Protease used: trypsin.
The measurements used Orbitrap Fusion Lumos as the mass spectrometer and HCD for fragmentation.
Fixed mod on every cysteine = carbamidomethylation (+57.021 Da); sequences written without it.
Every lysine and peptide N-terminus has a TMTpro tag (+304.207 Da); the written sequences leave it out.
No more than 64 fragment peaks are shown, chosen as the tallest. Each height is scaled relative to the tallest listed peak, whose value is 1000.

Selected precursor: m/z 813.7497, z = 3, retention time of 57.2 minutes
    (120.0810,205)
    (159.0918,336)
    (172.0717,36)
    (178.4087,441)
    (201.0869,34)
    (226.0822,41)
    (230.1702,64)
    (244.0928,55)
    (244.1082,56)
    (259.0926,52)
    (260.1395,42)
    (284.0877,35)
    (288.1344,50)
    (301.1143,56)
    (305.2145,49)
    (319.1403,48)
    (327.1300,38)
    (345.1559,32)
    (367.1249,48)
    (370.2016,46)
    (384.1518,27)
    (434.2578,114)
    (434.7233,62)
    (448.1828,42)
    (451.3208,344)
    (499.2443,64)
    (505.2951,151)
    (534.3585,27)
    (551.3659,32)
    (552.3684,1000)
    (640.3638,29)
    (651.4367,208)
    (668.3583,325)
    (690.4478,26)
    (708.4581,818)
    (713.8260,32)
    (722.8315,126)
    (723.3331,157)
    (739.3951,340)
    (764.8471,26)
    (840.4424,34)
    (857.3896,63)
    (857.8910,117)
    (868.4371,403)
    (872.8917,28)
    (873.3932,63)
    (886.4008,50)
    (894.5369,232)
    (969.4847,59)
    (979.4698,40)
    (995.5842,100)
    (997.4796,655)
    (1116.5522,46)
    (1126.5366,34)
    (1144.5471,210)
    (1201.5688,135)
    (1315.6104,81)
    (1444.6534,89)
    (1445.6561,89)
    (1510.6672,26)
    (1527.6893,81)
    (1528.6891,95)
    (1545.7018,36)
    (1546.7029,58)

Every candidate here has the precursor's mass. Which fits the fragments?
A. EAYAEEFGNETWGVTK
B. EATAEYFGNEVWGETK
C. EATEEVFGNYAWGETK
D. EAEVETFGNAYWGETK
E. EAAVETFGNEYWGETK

Answer A: EAYAEEFGNETWGVTK. b and y ions with a match: 17 for A, 6 for B, 4 for C, 4 for D and 4 for E.

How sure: 99%
Annotated peaks: 552.3684 -> y2+ | 708.4581 -> y4+ | 997.4796 -> b6+ | 868.4371 -> b5+ | 451.3208 -> y1+ | 739.3951 -> b4+ | 159.0918 -> Imm-W | 668.3583 -> b3+ | 894.5369 -> y5+ | 1144.5471 -> b7+ | 651.4367 -> y3+ | 120.0810 -> Imm-F | 505.2951 -> b2+ | 1201.5688 -> b8+ | 434.2578 -> b1+ | 995.5842 -> y6+ | 1528.6891 -> b11-NH3+ | 1445.6561 -> b10+ M+1 | 1444.6534 -> b10+ | 1315.6104 -> b9+ | 1527.6893 -> b11-H2O+ | 969.4847 -> a6+ | 1546.7029 -> b11+ M+1 | 244.1082 -> int(WG) | 301.1143 -> int(GNE) | 244.0928 -> int(NE) | 259.0926 -> int(EE) | 288.1344 -> int(TW) | 305.2145 -> intact tag | 319.1403 -> int(FGN) | 1116.5522 -> a7+ | 448.1828 -> int(EFGN) | 260.1395 -> int(TW-CO) | 226.0822 -> int(NE-H2O) | 979.4698 -> b6-H2O+ | 1545.7018 -> b11+ | 172.0717 -> int(GN) | 1126.5366 -> b7-H2O+ | 840.4424 -> a5+ | 201.0869 -> int(AE) | 345.1559 -> int(TWG) | 640.3638 -> a3+ | 534.3585 -> y2-H2O+ | 690.4478 -> y4-H2O+